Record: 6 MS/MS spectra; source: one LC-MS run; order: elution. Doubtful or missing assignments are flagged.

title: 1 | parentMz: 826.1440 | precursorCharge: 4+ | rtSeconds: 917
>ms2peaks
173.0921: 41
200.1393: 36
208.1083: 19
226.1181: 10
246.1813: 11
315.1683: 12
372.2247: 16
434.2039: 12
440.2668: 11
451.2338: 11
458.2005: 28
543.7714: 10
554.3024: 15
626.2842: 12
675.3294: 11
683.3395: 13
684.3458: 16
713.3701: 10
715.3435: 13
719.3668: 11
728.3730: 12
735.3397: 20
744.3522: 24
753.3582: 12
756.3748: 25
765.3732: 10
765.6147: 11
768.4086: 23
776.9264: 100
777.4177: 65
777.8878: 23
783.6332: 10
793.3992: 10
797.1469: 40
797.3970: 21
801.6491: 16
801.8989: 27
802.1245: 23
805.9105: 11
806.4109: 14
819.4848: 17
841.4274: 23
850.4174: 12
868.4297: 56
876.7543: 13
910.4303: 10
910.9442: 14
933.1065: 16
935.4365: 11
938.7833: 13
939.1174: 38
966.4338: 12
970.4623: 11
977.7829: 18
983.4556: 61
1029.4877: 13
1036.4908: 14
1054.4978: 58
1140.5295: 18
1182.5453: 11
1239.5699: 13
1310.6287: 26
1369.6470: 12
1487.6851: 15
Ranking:
#1 TAAKGEATAERPGEAAVAS(ph)SPSKAN(deam)GQENGHVK [90%]
Fragment annotation: y2 = 246.1813 | y4 = 440.2668 | y5 = 554.3024 | y6 = 683.3395 | y8 = 868.4297 | y9 = 983.4556 | y10 = 1054.4978 | b2 = 173.0921 | b4 = 372.2247 | b7++ = 315.1683 | b11++ = 543.7714 | b16++ = 756.3748 | b17++ = 805.9105 | b18++ = 841.4274 | y7-H2O = 793.3992 | y8-H2O = 850.4174 | y9-NH3 = 966.4338 | y10-H2O = 1036.4908 | y13-NH3++ = 675.3294 | b3-H2O = 226.1181 | b17-NH3++ = 797.3970 | parent-H3PO4++++ = 801.6491 | parent-H3PO4++++ 13C = 801.8989 | b17++ 13C = 806.4109

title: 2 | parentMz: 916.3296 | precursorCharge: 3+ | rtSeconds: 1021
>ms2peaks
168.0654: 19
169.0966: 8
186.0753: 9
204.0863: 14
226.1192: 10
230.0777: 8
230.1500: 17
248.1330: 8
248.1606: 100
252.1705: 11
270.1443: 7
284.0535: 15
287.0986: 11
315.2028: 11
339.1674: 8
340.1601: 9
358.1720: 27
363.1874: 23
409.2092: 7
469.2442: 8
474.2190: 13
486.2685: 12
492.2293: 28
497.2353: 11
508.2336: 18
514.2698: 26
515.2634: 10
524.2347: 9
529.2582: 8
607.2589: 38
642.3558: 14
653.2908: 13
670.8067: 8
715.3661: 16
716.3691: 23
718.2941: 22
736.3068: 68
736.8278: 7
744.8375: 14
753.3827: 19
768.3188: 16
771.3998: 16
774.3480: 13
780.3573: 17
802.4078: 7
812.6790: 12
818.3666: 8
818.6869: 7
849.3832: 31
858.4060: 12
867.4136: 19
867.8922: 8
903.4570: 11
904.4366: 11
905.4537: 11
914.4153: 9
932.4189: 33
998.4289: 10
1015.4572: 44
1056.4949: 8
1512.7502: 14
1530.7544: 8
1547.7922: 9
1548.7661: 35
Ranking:
#1 KNDGVKES(ph)SES(ph)T(ph)NTT(ph)IEDEDTK [25%]
#2 KNDGVKESS(ph)ES(ph)T(ph)NTT(ph)IEDEDTK [15%]
#3 KNDGVKES(ph)SES(ph)TNT(ph)T(ph)IEDEDTK [10%]
#4 KNDGVKES(ph)SES(ph)T(ph)NT(ph)TIEDEDTK [10%]
Positional isomers that this scan does not fully resolve.
Fragment annotation, taking the likeliest candidate: y2 = 248.1606 | y3 = 363.1874 | y4 = 492.2293 | y5 = 607.2589 | y6 = 736.3068 | y7 = 849.3832 | b3 = 358.1720 | b6 = 642.3558 | b7 = 771.3998 | y2-H2O = 230.1500 | y4-H2O = 474.2190 | y6-H2O = 718.2941 | y8-H3PO4 = 932.4189 | b2-NH3 = 226.1192 | b3-H2O = 340.1601 | b5-NH3 = 497.2353 | b7-H2O = 753.3827 | b10-H3PO4 = 1056.4949 | int(ND) = 230.0777 | int(NDG) = 287.0986

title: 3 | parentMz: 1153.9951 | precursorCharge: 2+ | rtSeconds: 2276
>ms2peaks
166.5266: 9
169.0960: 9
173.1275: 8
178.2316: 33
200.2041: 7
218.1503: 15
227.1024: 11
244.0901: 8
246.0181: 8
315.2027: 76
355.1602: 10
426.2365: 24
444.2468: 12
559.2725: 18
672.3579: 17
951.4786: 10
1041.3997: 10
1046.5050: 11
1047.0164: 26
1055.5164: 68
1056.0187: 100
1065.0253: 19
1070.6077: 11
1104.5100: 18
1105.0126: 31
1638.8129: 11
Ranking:
#1 KGS(ph)AEGSS(ph)DEEGKLVIDEPAK selected as M+1 [35%]
#2 KGSAEGS(ph)S(ph)DEEGKLVIDEPAK selected as M+1 [35%]
#3 KGS(ph)AEGS(ph)SDEEGKLVIDEPAK selected as M+1 [20%]
Positional isomers that this scan does not fully resolve.
Fragment annotation, taking the likeliest candidate: y2 = 218.1503 | y3 = 315.2027 | y4 = 444.2468 | y5 = 559.2725 | y6 = 672.3579 | y4-H2O = 426.2365 | b2-NH3 = 169.0960 | parent-H3PO4++ = 1104.5100 | parent-H3PO4++ 13C = 1105.0126

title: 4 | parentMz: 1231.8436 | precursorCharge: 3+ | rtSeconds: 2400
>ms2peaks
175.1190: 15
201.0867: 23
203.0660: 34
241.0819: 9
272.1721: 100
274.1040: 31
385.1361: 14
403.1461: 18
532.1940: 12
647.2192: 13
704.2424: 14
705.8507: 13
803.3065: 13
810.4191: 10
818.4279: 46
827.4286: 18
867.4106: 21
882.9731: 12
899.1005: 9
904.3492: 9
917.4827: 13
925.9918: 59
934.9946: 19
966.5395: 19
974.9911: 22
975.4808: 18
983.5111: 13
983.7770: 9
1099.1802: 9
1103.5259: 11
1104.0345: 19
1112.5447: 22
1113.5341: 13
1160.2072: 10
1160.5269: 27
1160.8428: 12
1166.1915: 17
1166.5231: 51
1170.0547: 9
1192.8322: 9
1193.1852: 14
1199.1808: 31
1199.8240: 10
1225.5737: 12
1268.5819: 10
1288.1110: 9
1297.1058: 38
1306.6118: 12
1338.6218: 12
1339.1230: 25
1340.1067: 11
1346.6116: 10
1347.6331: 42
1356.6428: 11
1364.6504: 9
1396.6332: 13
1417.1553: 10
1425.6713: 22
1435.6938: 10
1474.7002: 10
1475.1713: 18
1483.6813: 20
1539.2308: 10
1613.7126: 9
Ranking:
#1 SDAEEDGVTGS(ph)QDEEDSKPKAEEDEILNRS(ph)PR selected as M+1 [85%]
#2 SDAEEDGVT(ph)GSQDEEDSKPKAEEDEILNRS(ph)PR selected as M+1 [5%]
#3 SDAEEDGVTGS(ph)Q(deam)DEEDSKPKAEEDEILNRS(ph)PR [5%]
Fragment annotation, taking the likeliest candidate: y1 = 175.1190 | y2 = 272.1721 | y14++ = 867.4106 | y16++ = 974.9911 | b2 = 203.0660 | b3 = 274.1040 | b4 = 403.1461 | b5 = 532.1940 | b6 = 647.2192 | b7 = 704.2424 | b8 = 803.3065 | b9 = 904.3492 | y7-H2O = 917.4827 | y8-H3PO4 = 966.5395 | y12-H3PO4++ = 705.8507 | y14-H3PO4++ = 818.4279 | y16-H3PO4++ = 925.9918 | y17-H3PO4++ = 983.5111 | y19-H3PO4++ = 1112.5447 | y20-H3PO4++ = 1170.0547 | y24-H3PO4++ = 1396.6332 | b4-H2O = 385.1361 | int(AE) = 201.0867

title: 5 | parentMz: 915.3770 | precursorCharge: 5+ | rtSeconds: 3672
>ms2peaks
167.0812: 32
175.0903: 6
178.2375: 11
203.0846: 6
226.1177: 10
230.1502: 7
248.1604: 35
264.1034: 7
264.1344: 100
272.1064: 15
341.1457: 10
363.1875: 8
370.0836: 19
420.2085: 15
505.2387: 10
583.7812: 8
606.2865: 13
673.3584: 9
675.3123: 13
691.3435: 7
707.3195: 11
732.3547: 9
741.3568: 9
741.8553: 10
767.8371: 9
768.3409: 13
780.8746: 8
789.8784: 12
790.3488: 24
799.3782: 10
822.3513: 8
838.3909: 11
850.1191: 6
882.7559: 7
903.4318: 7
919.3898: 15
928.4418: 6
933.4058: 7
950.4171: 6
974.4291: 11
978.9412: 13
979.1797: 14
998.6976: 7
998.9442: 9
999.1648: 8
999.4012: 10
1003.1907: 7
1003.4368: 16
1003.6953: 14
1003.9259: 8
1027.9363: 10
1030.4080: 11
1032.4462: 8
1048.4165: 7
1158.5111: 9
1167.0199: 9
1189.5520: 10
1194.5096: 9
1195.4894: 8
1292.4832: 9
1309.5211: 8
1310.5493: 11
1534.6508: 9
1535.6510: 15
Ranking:
#1 MAS(ph)PPPSGPPSAAHTPFHQS(ph)PVEEKSEPQDFQEDS(ph)WGDTK [50%]
#2 MAS(ph)PPPSGPPSAAHT(ph)PFHQSPVEEKSEPQDFQEDS(ph)WGDTK [25%]
#3 MAS(ph)PPPSGPPS(ph)AAHTPFHQSPVEEKSEPQDFQEDS(ph)WGDTK [10%]
Positional isomers that this scan does not fully resolve.
Fragment annotation, taking the likeliest candidate: y2 = 248.1604 | y3 = 363.1875 | y4 = 420.2085 | y5 = 606.2865 | y10 = 1292.4832 | b2 = 203.0846 | b3 = 370.0836 | b10 = 999.4012 | y2-H2O = 230.1502 | y6-H3PO4 = 675.3123 | y10-H3PO4 = 1194.5096 | y11-H3PO4 = 1309.5211 | y13-H3PO4 = 1534.6508 | y20-H3PO4++ = 1167.0199 | b3-H3PO4 = 272.1064 | b8-H3PO4 = 707.3195 | a2 = 175.0903 | int(PQD) = 341.1457 | y13-H3PO4 13C = 1535.6510

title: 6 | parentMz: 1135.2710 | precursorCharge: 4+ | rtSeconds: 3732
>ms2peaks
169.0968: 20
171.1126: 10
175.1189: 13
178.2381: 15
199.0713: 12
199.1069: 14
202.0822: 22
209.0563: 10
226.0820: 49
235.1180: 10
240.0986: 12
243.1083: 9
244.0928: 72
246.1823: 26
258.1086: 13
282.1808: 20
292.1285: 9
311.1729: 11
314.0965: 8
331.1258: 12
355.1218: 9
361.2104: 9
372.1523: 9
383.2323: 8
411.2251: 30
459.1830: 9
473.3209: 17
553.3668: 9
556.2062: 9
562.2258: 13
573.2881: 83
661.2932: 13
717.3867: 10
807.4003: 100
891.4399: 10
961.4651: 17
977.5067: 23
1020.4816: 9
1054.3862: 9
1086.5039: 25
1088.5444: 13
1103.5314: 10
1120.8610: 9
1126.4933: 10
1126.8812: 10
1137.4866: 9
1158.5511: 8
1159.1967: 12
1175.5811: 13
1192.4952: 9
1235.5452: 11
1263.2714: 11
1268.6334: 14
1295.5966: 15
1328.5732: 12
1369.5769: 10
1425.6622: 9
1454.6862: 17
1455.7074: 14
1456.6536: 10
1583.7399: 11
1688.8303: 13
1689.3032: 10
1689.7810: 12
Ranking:
#1 ENIPT(ph)PALEPQTTVIHNPDGNKESTES(ph)SNTTIEDEDVKAR selected as M+1 [10%]
#2 ENIPT(ph)PALEPQTTVIHNPDGNKESTESS(ph)NTTIEDEDVKAR selected as M+1 [10%]
#3 ENIPT(ph)PALEPQTTVIHNPDGNKES(ph)TESSNTTIEDEDVKAR selected as M+1 [5%]
#4 ENIPT(ph)PALEPQTT(ph)VIHNPDGNKESTESSNTTIEDEDVKAR selected as M+1 [5%]
Positional isomers that this scan does not fully resolve.
Fragment annotation, taking the likeliest candidate: y1 = 175.1189 | y4 = 473.3209 | y6 = 717.3867 | y8 = 961.4651 | y10 = 1175.5811 | y28++ = 1583.7399 | b2 = 244.0928 | y10-NH3 = 1158.5511 | y30-NH3++ = 1689.7810 | b2-H2O = 226.0820 | int(PAL) = 282.1808 | int(PALE) = 411.2251

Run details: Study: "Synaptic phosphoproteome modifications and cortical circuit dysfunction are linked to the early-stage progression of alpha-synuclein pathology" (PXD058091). Origin (species): Mus musculus. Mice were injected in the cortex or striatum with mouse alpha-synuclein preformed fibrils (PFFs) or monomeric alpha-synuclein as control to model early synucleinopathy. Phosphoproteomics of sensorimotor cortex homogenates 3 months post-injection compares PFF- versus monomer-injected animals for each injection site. Sample conditions: strain: C57; material: sensorimotor cortex homogenate; treatment: monomeric alpha-synuclein (control); time: 3 months post-injection; extract: phosphopeptide enrichment (PolyMAC). Enzymatic digestion was performed using trypsin. Precursors were fragmented using HCD; instrument: Orbitrap Fusion Lumos.